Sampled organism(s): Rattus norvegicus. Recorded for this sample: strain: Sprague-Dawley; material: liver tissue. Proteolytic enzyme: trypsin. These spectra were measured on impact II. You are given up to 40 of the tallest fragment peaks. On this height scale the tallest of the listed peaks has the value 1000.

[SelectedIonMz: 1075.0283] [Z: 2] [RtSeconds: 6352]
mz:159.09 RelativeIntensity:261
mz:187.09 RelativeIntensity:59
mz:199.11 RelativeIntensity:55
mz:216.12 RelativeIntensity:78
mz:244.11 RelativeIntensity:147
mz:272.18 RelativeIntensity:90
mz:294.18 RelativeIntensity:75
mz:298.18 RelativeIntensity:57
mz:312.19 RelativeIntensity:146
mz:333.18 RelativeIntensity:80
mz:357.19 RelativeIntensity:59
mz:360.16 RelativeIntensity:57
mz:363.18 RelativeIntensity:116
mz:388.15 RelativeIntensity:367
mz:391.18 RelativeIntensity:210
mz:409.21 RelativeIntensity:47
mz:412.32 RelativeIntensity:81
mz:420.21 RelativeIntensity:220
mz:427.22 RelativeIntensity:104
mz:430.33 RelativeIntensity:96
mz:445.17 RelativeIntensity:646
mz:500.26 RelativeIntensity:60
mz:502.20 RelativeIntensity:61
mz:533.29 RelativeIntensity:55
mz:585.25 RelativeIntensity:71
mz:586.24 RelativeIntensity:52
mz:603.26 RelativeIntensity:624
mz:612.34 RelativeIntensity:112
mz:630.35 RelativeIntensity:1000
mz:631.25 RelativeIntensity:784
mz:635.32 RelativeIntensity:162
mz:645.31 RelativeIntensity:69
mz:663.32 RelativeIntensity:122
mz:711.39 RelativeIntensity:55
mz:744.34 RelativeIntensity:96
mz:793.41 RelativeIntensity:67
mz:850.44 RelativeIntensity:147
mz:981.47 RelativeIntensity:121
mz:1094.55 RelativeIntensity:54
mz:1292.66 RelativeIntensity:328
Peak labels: 159.09 is imm W | 199.11 is PT internal | 216.12 is GW-CO internal | 244.11 is GW internal | 294.18 is IPT-H2O internal | 298.18 is PLS internal | 312.19 is IPT internal | 333.18 is y3+ | 360.16 is a3+ | 388.15 is b3+ | 391.18 is FGW internal | 420.21 is y4+ | 427.22 is PLSE internal | 445.17 is b4+ | 500.26 is PTLMG internal | 533.29 is y5+ | 603.26 is a5+ | 612.34 is y6-H2O+ | 630.35 is y6+ | 631.25 is b5+ | 663.32 is PTLMGY internal | 744.34 is b6+ | 793.41 is y7+ | 850.44 is y8+ | 981.47 is y9+ | 1094.55 is y10+ | 1292.66 is y12+
Rank 1: [Gln->pyro-Glu]-QEFGWIIPTLMGYPLSEGK
Reliability: 0.99
Modified residues: cyclisation to pyroglutamate on the N-terminus | Chemical formula: C102H149N21O28S | Monoisotopic mass: 2148.0602 Da | Backbone bonds with an ion: 13 of 18 | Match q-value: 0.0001 | Protein: Carboxylesterase 1D (Ces1d, P16303) | Position in protein: 352-370 | Species: Rattus norvegicus | Measured neutral mass: 2148.042 Da | Order taken from the database: Q1-F3, P8-T9, E17-K19